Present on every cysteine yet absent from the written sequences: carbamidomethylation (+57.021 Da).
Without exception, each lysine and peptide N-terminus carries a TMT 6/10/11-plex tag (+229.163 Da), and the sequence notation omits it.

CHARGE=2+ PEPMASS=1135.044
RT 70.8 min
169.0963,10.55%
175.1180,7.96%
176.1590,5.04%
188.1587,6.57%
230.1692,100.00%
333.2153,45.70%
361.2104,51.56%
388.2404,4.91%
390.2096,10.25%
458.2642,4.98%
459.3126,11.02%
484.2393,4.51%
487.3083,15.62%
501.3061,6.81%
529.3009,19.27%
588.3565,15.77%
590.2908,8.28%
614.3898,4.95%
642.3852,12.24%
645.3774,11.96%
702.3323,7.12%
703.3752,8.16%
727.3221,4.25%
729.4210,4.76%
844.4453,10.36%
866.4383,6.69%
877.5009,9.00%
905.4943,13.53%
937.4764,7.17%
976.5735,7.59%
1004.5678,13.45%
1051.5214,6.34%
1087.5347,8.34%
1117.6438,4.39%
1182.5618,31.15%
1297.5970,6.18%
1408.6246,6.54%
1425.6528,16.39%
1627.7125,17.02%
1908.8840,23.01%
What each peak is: 175.1180 (y1) | 390.2096 (y3) | 590.2908 (y5) | 703.3752 (y6) | 866.4383 (y7) | 937.4764 (y8) | 1051.5214 (y9) | 1182.5618 (y10) | 1297.5970 (y11) | 1425.6528 (y12) | 1627.7125 (y14) | 1908.8840 (y17) | 361.2104 (b1) | 458.2642 (b2) | 529.3009 (b3) | 642.3852 (b4) | 729.4210 (b5) | 844.4453 (b6) | 1087.5347 (b8) | 1408.6246 (y12-NH3) | 333.2153 (a1) | 501.3061 (a3) | 614.3898 (a4) | 169.0963 (internal PA) | 484.2393 (internal PAISD) | 230.1692 (tag ion)
Rank 1: MPAISDQDMNAYLAEQSR
Conf.: very strong
Close rivals: nothing close
Modifications: only the fixed ones
Molecular formula: C92[13C]4H154N25[15N]O33S2
Intensity explained: 77%
Measured neutral mass: 2268.073 Da

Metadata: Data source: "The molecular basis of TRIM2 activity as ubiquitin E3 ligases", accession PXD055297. Species in the dataset: Homo sapiens and Mus musculus. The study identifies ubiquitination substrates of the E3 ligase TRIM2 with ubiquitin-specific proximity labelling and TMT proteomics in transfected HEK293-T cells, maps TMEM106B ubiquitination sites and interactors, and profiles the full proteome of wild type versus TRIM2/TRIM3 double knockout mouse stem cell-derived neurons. The proteins had been digested by trypsin. Method used for fragmentation: HCD.